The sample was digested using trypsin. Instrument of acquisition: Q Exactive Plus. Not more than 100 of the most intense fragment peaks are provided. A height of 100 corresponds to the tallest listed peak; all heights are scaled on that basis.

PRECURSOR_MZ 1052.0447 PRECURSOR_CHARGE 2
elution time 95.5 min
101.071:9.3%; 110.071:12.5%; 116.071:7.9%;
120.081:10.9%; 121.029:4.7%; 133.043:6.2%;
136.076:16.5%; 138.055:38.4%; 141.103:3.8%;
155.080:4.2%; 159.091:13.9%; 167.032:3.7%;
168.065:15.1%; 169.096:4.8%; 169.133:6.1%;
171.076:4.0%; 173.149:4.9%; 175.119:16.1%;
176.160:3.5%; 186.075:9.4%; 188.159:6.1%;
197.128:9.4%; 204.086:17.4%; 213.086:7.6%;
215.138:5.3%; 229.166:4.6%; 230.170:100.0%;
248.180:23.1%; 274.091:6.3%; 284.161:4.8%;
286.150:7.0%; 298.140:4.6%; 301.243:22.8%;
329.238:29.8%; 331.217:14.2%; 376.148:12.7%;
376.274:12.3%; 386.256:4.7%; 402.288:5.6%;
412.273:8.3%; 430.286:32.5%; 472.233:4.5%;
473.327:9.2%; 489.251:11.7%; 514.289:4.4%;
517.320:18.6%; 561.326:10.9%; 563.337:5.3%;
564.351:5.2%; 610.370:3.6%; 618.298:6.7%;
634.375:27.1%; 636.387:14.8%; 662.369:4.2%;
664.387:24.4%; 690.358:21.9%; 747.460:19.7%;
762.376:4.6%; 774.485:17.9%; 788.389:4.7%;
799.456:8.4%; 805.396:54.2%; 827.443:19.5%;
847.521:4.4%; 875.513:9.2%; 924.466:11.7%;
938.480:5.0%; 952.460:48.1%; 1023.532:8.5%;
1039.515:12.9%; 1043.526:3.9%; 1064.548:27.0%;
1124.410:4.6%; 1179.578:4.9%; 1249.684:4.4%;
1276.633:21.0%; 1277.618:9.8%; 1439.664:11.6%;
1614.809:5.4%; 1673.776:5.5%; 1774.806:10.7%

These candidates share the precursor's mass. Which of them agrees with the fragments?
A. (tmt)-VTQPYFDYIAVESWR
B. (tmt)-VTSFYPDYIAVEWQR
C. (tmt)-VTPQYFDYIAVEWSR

(tmt)-VTSFYPDYIAVEWQR, listed as B.

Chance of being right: 0.99
Matched peaks:
- 230.170: cleaved tag
- 430.286: b2
- 329.238: b1
- 1064.548: y8
- 664.387: b4
- 301.243: a1
- 1276.633: y10
- 827.443: b5
- 517.320: b3
- 136.076: imm Y
- 175.119: y1
- 636.387: a4
- 159.091: imm W
- 1039.515: b7
- 376.148: internal-YPD
- 489.251: y3
- 120.081: imm F
- 101.071: imm Q
- 799.456: a5
- 412.273: b2-H2O
- 286.150: y2-NH3
- 618.298: y4
- 402.288: a2
- 1673.776: y13
- 1614.809: b12
- 1179.578: y9
- 472.233: y3-NH3
- 1043.526: precursor-NH3^2